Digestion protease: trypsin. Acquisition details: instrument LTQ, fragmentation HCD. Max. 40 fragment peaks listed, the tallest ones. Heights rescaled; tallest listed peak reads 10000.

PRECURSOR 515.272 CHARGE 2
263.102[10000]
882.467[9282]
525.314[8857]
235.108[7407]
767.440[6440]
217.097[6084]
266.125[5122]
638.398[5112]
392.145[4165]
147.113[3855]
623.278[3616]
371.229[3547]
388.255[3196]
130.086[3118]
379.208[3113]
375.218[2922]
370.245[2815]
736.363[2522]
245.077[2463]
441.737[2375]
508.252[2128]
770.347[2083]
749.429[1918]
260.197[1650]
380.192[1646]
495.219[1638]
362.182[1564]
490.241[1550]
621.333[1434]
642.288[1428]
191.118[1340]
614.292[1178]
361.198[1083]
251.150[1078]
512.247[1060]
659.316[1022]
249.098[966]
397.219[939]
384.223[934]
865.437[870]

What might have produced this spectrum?
FDELHQLK (confidence 99%)

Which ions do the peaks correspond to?
b2 (263.102); y7 (882.467); y4 (525.314); a2 (235.108); y6 (767.440); internal HQ (266.125); y5 (638.398); b3 (392.145); y1 (147.113); y3-NH3 (371.229); y3 (388.255); y1-NH3 (130.086); internal LHQ (379.208); y6-H2O++ (375.218); y3-H2O (370.245); internal DE (245.077); y7++ (441.737); internal ELHQ (508.252); b6 (770.347); y6-H2O (749.429); y2 (260.197); internal ELH (380.192); internal DELH (495.219); internal ELH-H2O (362.182); b5 (642.288); a5 (614.292); internal LH (251.150); y6++ (384.223)

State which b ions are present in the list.
b2, b3, b5 and b6.

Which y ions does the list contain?
y1, y2, y3, y4, y5, y6 and y7.